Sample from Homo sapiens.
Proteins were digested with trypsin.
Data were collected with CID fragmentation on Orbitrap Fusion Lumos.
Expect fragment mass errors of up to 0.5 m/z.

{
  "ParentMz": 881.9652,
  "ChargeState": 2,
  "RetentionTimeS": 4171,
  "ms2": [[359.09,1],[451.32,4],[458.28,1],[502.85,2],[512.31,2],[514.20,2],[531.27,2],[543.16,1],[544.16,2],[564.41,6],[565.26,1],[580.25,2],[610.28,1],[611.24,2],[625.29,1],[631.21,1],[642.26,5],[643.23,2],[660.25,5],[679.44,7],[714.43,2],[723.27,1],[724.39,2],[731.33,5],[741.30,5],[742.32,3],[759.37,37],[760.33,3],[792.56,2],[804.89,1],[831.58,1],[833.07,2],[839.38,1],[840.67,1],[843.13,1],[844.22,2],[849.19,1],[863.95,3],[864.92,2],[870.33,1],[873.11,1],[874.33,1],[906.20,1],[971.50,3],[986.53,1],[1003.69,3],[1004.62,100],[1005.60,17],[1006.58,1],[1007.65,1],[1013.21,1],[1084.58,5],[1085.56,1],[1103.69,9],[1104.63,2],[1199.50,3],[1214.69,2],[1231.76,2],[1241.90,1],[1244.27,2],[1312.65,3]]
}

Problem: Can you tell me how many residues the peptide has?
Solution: Number of residues: 13.

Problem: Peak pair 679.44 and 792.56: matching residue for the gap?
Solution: A difference of 113.12 is observed; it matches leucine or isoleucine (L/I), residue mass 113.08.

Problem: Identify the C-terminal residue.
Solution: Lysine (K).

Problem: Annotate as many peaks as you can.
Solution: y1 +K[+304.2071] at 451.32, y2 +I at 564.41, y3 +D at 679.44, y4 +L at 792.56, y6 +PD at 1004.62, y6++ at 502.85, y7 +V at 1103.69, y8 +Q at 1231.76, b6 at 660.25, b7 +V at 759.37, b9 +PD at 971.50, b10 +L at 1084.58, b11 +D at 1199.50, b12 +I at 1312.65, b6-H2O at 642.26, b7-H2O at 741.30, a7 at 731.33, y2 isotope at 565.26, b7 isotope at 760.33, y6 isotope at 1005.60, b10 isotope at 1085.56, y7 isotope at 1104.63

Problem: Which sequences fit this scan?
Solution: VEGDMQVPDLDIK[+304.2071] [very high]

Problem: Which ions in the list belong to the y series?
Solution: y1, y2, y3, y4, y6, y7 and y8.